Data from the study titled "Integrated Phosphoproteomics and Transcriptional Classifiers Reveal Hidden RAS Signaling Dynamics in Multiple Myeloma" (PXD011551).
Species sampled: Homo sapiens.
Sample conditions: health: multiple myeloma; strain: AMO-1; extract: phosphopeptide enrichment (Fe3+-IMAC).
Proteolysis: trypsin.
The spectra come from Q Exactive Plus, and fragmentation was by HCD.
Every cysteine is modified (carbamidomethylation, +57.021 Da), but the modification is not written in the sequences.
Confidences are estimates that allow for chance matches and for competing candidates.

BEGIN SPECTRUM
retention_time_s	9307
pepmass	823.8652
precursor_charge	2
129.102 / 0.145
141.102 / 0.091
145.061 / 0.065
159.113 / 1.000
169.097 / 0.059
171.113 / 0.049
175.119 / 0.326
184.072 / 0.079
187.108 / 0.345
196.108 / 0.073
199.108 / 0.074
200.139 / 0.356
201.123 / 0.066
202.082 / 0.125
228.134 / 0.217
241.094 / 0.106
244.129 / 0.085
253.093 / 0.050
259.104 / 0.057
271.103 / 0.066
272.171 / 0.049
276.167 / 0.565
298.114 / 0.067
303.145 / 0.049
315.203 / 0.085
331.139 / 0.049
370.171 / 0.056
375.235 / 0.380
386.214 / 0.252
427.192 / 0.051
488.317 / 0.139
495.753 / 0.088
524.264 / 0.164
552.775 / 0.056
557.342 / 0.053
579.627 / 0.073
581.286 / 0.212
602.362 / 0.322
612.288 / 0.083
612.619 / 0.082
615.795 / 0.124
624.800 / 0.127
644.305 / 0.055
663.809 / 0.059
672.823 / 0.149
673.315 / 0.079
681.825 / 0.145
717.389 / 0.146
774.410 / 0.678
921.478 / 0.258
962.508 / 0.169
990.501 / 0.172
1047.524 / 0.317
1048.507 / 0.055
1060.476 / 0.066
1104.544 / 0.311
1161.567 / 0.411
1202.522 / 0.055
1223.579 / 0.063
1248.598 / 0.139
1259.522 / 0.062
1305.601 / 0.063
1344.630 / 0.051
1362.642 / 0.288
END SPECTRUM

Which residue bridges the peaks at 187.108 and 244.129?
The interval measures 57.021 and matches glycine (G), residue mass 57.021.

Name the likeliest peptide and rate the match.
#1 SVGGSGGGS[+79.9663]FGDNLVTR 99%

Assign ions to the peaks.
175.12 (y1), 276.17 (y2), 375.24 (y3), 488.32 (y4), 602.36 (y5), 717.39 (y6), 774.41 (y7), 921.48 (y8), 1202.52 (y11), 187.11 (b2), 244.13 (b3), 990.50 (y9-H3PO4), 495.75 (y9-H3PO4^2+), 1047.52 (y10-H3PO4), 524.26 (y10-H3PO4^2+), 1104.54 (y11-H3PO4), 552.78 (y11-H3PO4^2+), 1161.57 (y12-H3PO4), 581.29 (y12-H3PO4^2+), 1248.60 (y13-H3PO4), 624.80 (y13-H3PO4^2+), 1362.64 (y15-H3PO4), 681.83 (y15-H3PO4^2+), 169.10 (b2-H2O), 370.17 (b5-H2O), 427.19 (b6-H2O), 159.11 (a2), 145.06 (internal GS), 184.07 (internal GGS-H2O), 200.14 (internal NL-CO), 201.12 (internal VT), 202.08 (internal GGS), 228.13 (internal NL), 259.10 (internal GGSG)

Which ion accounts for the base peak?
The ion a2 gives the peak at m/z 159.113; it corresponds to the first 2 residues (SV), charge 1+, minus CO.

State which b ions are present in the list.
b2 and b3.